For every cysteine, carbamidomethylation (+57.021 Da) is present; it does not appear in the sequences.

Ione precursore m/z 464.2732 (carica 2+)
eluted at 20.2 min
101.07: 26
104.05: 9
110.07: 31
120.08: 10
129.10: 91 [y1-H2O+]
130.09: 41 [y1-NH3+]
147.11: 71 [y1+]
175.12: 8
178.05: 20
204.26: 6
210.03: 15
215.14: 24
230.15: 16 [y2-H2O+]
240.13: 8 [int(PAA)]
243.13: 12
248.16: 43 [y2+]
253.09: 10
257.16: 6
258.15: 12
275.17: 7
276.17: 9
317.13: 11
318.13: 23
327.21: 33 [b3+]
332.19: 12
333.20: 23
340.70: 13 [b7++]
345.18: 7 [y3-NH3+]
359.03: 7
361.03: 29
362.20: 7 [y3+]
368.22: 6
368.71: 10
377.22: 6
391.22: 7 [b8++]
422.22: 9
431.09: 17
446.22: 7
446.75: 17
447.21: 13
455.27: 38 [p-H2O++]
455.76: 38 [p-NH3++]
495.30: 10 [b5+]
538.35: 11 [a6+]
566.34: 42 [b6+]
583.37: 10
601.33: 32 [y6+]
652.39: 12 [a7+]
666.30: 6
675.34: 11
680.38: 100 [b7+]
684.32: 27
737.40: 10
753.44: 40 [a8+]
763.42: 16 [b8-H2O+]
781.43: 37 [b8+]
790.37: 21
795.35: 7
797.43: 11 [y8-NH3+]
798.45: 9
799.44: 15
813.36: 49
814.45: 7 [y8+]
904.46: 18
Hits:
- LGRPAANTK (almost certain)
Mods: none | Formula: C39H70N14O12 | Calculated mass: 926.5298 Da | Precursor error: +2.2 ppm | Share of listed intensity explained: 56% | Cleavages seen: 6 of 8 | From protein: Small ribosomal subunit protein eS8 (RPS8, P62241) | Location: 29-37 | Protein's organism: Homo sapiens | Measured neutral mass: 926.532 Da

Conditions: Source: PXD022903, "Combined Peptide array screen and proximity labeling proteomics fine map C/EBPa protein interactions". Sample from Homo sapiens. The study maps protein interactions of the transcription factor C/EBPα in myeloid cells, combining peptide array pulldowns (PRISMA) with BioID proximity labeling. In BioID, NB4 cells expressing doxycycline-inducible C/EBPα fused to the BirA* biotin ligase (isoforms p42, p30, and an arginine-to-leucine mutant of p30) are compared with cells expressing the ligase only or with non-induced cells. Sample conditions: strain: NB4; material: cells; genotype: BirA* ligase only (control); extract: neutravidin pulldown of biotinylated proteins; method: BioID, label-free DDA, Q Exactive HF-X. Digested with trypsin. Fragmentation: HCD.